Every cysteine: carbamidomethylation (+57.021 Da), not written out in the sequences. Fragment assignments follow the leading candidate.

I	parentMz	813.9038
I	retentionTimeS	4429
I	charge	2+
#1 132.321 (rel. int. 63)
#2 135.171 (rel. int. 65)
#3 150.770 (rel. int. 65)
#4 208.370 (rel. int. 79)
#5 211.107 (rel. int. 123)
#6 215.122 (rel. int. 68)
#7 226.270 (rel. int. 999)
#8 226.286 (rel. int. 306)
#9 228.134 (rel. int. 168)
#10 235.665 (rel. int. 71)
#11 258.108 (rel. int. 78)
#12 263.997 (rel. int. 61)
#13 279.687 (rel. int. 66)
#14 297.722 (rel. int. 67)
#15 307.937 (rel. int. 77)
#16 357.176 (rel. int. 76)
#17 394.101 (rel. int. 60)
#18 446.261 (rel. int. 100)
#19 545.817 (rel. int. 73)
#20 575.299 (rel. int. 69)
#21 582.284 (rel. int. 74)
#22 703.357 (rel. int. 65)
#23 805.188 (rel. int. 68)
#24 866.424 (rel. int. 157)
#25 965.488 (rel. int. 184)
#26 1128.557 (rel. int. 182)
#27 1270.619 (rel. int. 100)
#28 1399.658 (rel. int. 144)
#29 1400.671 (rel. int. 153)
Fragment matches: 446.261 y4, 575.299 y5, 703.357 y6, 866.424 y7, 965.488 y8, 1128.557 y9, 1270.619 y11, 1399.658 y12, 228.134 b2, 357.176 b3, 211.107 b2-NH3, 1400.671 y12 iso1
Peptide candidates:
  VQEAAYVYQELGEK (near certain)
PTMs: none; Molecular formula: C73H111N17O25; Calculated monoisotopic mass: 1625.7937 Da; Share of listed intensity explained: 39%; Bonds covered: 8 of 13; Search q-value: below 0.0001; Protein match: Coatomer subunit epsilon (CHLRE_13g592450v5, A8IWB5); Protein positions: 184-197; Species: Chlamydomonas reinhardtii; Observed mass: 1625.793 Da; Order not shown by the fragments: V1-Q2, L11-K14

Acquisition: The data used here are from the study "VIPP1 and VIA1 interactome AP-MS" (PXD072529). The study's record names Synechocystis sp. PCC 6803 and Chlamydomonas reinhardtii. Recorded for this sample: extract: co-immunoprecipitation eluate, in-gel trypsin digest. Digestion: trypsin. Ion dissociation was performed by HCD.